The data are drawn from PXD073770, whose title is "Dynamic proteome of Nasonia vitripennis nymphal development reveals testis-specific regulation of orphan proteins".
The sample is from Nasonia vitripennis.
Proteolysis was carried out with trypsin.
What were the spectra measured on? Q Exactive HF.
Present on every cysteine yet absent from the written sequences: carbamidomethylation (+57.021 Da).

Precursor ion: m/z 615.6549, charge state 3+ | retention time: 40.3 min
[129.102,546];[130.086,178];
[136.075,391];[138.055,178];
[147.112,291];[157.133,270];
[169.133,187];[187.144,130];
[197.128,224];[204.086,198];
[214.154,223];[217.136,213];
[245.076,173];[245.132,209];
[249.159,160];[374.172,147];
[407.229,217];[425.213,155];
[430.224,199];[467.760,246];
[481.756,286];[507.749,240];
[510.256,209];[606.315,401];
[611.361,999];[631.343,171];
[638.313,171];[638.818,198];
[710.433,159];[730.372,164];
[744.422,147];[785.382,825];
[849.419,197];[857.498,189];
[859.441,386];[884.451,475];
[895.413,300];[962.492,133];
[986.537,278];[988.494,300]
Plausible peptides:
1. LYNDRAPLTAADVNSPK (60%)
2. EADKNVRHFTEEQLK picked at isotope +1 (5%)
The fragments do not clearly separate these candidates.
Matched peaks (top candidate): {"y1": 147.112, "y7": 730.372, "y1-H2O": 129.102, "y1-NH3": 130.086, "y9-H2O": 884.451, "b3-NH3": 374.172, "a2": 249.159, "Y immonium": 136.075}